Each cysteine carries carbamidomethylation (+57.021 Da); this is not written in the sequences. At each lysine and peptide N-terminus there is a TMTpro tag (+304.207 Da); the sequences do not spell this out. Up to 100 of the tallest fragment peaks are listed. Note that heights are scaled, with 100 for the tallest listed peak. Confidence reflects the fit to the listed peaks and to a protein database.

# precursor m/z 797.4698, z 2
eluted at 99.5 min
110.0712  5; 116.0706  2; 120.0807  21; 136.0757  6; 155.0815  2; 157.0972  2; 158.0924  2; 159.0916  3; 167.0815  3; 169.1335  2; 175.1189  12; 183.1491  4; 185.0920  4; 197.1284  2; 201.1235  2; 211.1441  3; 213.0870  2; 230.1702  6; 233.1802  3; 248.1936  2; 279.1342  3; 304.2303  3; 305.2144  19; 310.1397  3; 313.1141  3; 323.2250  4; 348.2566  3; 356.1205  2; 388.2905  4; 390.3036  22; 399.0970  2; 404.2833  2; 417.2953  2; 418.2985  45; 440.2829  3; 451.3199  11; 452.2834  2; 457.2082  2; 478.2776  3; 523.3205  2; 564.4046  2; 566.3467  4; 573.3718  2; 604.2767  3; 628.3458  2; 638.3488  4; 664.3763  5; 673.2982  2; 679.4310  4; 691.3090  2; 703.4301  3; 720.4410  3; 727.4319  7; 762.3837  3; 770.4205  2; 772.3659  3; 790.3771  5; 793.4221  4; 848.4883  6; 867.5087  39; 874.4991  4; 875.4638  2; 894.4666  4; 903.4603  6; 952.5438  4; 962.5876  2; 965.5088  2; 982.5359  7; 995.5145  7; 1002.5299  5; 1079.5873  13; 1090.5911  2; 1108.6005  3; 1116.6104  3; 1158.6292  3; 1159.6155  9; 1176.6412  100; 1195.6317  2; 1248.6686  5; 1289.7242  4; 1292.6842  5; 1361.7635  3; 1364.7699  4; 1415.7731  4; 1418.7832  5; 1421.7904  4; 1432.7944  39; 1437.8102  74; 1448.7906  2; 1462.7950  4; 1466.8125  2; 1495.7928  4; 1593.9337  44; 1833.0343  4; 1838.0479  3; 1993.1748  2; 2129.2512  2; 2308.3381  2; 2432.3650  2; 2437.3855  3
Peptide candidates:
* LPPDFFSVLVR [confident, 99%]
PTMs: only the fixed ones
Chemical formula: C71[13C]7H121N15[15N]2O18
Theoretical neutral mass: 1592.9251 Da
Explained intensity: 51%
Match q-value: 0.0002
Protein's organism: Rattus norvegicus
Ion assignments: 1176.6412 y10+ | 418.2985 b1+ | 1593.9337 prec+ | 867.5087 y7+ | 390.3036 a1+ | 120.0807 imm. F | 305.2144 whole tag | 1079.5873 y9+ | 175.1189 y1+ | 1159.6155 y10-NH3+ | 727.4319 b4+ | 982.5359 y8+ | 874.4991 b5+ | 185.0920 int. PD-CO | 1158.6292 y10-H2O+ | 604.2767 int. PPDFF | 1108.6005 b7+ | 310.1397 int. PPD | 720.4410 y6+ | 691.3090 int. PPDFFS | 1090.5911 b7-H2O+ | 573.3718 y5+ | 213.0870 int. PD | 457.2082 int. PPDF | 158.0924 y1-NH3+ | 965.5088 y8-NH3+

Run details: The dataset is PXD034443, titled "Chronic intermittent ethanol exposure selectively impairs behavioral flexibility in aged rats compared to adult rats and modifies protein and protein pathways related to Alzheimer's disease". Species: Rattus norvegicus. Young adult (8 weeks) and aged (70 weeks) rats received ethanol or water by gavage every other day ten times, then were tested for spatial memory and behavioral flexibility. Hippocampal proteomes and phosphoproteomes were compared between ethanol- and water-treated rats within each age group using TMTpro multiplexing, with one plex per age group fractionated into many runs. Recorded for this sample: material: hippocampus; time: young adult (8 weeks old at start); tmt mix: ethanol gavage and water gavage rats; fraction: 22. Cleavage enzyme: trypsin. The instrument was Q Exactive HF.